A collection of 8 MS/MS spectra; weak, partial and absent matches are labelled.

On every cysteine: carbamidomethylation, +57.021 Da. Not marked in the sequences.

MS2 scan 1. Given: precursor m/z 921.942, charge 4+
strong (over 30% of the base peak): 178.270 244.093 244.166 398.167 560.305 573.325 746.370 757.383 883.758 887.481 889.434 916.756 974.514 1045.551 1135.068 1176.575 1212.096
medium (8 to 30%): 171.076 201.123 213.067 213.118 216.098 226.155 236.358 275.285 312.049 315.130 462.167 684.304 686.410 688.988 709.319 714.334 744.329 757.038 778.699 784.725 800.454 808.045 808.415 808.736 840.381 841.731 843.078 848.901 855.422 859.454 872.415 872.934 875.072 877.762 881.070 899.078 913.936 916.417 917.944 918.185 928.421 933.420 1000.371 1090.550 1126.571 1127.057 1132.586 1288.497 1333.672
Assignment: no peptide assigned

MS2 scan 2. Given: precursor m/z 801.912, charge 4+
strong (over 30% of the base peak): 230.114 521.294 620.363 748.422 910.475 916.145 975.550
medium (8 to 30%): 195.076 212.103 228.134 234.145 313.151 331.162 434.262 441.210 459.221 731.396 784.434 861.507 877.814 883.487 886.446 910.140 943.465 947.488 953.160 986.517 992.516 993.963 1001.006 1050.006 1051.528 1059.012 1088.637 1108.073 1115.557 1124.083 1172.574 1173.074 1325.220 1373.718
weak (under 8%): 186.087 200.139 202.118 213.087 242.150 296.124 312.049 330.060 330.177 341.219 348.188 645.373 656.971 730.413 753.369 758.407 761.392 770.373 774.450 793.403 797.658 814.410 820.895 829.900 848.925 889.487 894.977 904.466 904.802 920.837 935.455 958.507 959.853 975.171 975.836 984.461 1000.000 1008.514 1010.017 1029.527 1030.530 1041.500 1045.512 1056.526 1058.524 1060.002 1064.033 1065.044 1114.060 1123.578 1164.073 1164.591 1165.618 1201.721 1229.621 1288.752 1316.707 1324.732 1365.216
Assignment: TQTQPPSHLLSTSRS(+79.97)NTSLLNLQVSSLSK (outside chance) / TQTQPPSHLLS(+79.97)TSRSNTSLLNLQVSSLSK (outside chance) / TQTQPPSHLLSTS(+79.97)RSNTSLLNLQVSSLSK (outside chance) / TQTQPPSHLLSTSRSNT(+79.97)SLLNLQVSSLSK (outside chance)
Localization is not certain.
Fragment assignments, taking the likeliest candidate:
ion	m/z
int(LN-28)	200.139
a2	202.118
b2-18	212.103
b2-17	213.087
int(LN)	228.134
b2	230.114
y2	234.145
int(LQ)	242.150
b3-18	313.151
b3	331.162
int(LLN)	341.219
y4	434.262
b4-18	441.210
b4	459.221
y5	521.294
y6	620.363
int(PPSHLL)	645.373
y7-18	730.413
y7-17	731.396
y7	748.422
p-17^4	797.658
y8	861.507
y25^3	916.145
y9	975.550
y27^3	992.516
b19-98^2	1010.017
b19-18^2	1050.006
y19^2	1051.528
b19^2	1059.012
y10	1088.637
y20^2	1108.073
b20^2	1115.557
b21-98^2	1123.578
b21-98^2 isotope	1124.083
b21^2	1172.574
b21^2 isotope	1173.074
y11	1201.721
y12	1288.752
y25-98^2	1324.732
y25-98^2 isotope	1325.220
y25^2	1373.718

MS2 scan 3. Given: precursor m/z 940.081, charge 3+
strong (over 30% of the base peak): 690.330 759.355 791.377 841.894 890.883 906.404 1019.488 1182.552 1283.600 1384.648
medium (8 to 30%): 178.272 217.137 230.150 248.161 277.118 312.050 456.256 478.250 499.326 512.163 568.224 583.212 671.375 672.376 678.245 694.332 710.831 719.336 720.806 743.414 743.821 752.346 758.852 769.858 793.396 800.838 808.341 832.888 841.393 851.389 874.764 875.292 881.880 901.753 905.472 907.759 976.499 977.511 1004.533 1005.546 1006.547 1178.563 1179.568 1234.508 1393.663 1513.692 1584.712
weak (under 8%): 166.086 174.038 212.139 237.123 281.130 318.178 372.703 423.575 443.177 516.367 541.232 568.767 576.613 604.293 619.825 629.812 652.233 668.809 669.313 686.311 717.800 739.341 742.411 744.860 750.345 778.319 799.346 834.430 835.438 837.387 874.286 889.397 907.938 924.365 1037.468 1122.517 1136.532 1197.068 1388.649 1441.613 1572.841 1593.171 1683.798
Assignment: TKS(+79.97)GES(+79.97)TGKVVAETTYIDTPDTETK (uncertain) / T(+79.97)KSGES(+79.97)TGKVVAETTYIDTPDTETK (outside chance) / TKS(+79.97)GEST(+79.97)GKVVAETTYIDTPDTETK (outside chance) / T(+79.97)KS(+79.97)GESTGKVVAETTYIDTPDTETK (outside chance)
Localization is not certain.
Fragment assignments, taking the likeliest candidate:
ion	m/z
b2-18	212.139
b2	230.150
y2	248.161
int(PDTE)	443.177
y4	478.250
b10^2	568.224
b11-98^2	568.767
b5	583.212
b12-98^2	604.293
b6-98	652.233
b13-98^2	668.809
b13-98^2 isotope	669.313
y6	690.330
b13^2	717.800
b14-98^2	719.336
b15-98^2	769.858
y7	791.377
b16-98^2	851.389
y8	906.404
b17-98^2	907.938
y9	1019.488
b10-98	1037.468
b11-98	1136.532
y10	1182.552
b11	1234.508
y11	1283.600
y12	1384.648
y13	1513.692
y15	1683.798

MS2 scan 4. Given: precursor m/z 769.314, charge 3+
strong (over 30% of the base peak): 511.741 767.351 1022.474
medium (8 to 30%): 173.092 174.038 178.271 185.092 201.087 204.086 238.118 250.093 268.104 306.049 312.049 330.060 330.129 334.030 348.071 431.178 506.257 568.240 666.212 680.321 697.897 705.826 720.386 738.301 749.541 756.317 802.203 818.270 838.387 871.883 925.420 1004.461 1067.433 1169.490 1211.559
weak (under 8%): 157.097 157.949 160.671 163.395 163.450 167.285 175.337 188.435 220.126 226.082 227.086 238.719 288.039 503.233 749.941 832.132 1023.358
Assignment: unassigned

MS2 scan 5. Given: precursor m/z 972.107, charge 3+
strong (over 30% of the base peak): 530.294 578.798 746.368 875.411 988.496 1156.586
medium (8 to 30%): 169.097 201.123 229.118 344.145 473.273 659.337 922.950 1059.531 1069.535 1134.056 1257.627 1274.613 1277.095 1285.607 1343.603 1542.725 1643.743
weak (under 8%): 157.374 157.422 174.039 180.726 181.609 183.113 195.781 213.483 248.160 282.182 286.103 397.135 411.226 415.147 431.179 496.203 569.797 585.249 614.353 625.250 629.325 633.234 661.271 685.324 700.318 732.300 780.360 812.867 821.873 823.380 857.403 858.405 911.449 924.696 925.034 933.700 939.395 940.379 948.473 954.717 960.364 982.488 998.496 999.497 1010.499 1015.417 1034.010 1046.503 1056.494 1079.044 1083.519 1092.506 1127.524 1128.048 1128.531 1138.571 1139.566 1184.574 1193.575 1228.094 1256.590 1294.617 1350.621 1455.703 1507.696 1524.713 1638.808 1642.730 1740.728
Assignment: VEDSTEAATEKLSS(+79.97)ETPALESEGPQTK (favoured) / VEDSTEAATEKLS(+79.97)SETPALESEGPQTK (outside chance)
Localization is not certain.
Fragment assignments, taking the likeliest candidate:
ion	m/z
int(PA)	169.097
a2	201.123
b2	229.118
y2	248.160
int(PAL)	282.182
b3	344.145
int(PALE)	411.226
b4	431.179
y4	473.273
y5	530.294
y11-18^2	569.797
y11^2	578.798
y12^2	629.325
y6	659.337
b6	661.271
y13-17^2	685.324
b7	732.300
y7	746.368
b15-98^2	780.360
y8-18	857.403
y8	875.411
y9	988.496
b10-18	1015.417
y19^2	1056.494
y10	1059.531
y21^2	1127.524
y11-18	1138.571
y11-17	1139.566
y11	1156.586
y23-98^2	1193.575
b12-18	1256.590
y12	1257.627
b12	1274.613
y24-18^2	1277.095
y25-98^2	1294.617
y25^2	1343.603
y14-98	1455.703
y15-98	1542.725
b16-18	1740.728

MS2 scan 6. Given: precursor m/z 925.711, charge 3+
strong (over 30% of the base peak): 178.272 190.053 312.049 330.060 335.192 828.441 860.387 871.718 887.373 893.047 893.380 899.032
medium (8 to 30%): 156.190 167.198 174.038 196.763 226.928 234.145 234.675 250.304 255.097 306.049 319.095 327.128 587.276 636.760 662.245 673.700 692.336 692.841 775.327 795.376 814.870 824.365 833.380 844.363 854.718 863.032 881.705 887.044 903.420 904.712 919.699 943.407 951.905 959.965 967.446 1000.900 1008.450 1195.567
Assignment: not identified

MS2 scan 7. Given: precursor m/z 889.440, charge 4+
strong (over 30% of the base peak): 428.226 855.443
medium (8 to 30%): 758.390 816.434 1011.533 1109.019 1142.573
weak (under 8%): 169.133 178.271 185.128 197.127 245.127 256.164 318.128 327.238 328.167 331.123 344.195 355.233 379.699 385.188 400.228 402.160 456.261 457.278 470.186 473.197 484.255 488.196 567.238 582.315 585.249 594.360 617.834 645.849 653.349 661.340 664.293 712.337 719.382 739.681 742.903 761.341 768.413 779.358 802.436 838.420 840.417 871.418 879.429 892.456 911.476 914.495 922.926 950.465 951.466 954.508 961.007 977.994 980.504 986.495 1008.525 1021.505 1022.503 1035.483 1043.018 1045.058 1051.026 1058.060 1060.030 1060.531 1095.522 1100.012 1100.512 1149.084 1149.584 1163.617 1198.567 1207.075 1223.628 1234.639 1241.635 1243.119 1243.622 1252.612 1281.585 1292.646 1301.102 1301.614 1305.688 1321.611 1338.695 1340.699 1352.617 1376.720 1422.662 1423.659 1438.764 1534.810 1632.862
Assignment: unknown

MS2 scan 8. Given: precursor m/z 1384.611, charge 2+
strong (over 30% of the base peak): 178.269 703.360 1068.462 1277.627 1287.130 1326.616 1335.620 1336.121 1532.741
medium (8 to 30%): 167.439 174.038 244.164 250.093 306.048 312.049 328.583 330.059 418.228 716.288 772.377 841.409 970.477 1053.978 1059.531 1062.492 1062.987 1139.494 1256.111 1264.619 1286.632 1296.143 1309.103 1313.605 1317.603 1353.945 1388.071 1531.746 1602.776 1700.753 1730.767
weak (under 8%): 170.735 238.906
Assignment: unidentified

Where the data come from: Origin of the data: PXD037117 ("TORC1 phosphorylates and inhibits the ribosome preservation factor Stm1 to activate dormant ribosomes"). Species in the dataset: Saccharomyces cerevisiae and Homo sapiens. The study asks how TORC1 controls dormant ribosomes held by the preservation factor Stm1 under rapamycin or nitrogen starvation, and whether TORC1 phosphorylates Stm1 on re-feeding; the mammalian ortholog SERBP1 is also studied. Acquisition instrument: Orbitrap Fusion Lumos.